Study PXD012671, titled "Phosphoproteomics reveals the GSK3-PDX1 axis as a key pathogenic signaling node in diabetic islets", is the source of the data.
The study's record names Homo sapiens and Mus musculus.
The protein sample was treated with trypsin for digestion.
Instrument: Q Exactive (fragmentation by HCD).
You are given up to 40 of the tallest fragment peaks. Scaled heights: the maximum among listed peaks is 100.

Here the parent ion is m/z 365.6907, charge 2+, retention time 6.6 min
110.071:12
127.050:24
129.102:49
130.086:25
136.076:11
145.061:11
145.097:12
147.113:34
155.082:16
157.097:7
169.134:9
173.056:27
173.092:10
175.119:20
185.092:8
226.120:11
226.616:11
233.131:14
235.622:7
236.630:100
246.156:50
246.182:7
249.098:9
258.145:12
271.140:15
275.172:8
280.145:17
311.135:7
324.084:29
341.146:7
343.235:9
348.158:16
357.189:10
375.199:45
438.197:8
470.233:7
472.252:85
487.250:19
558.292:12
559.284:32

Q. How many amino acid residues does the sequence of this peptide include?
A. It contains 7 residues.

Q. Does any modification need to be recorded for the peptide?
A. No, there is none to report.

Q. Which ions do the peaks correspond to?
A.
  147.113 y1 +K
  275.172 y2 +Q
  487.250 y4 +PD
  558.292 y5 +A
  173.092 b2 +AT
  129.102 y1-H2O
  130.086 y1-NH3
  258.145 y2-NH3
  155.082 b2-H2O
  226.120 b3-H2O
  438.197 b5-H2O
  145.097 a2
  341.146 int. PDQ

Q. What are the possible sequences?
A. ATAPDQK
Est. probability: 0.95

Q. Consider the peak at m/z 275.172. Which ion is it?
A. The annotation at m/z 275.172 is y2, which stands for the last 2 residues (QK), charge 1+.

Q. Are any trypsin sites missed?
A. No site was missed.

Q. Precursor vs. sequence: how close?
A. The m/z should be 365.6901 in theory, so the error is +1.5 ppm.

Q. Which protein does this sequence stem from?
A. Microtubule nucleation factor SSNA1 (SSNA1, O43805, Homo sapiens), residues 106 to 112.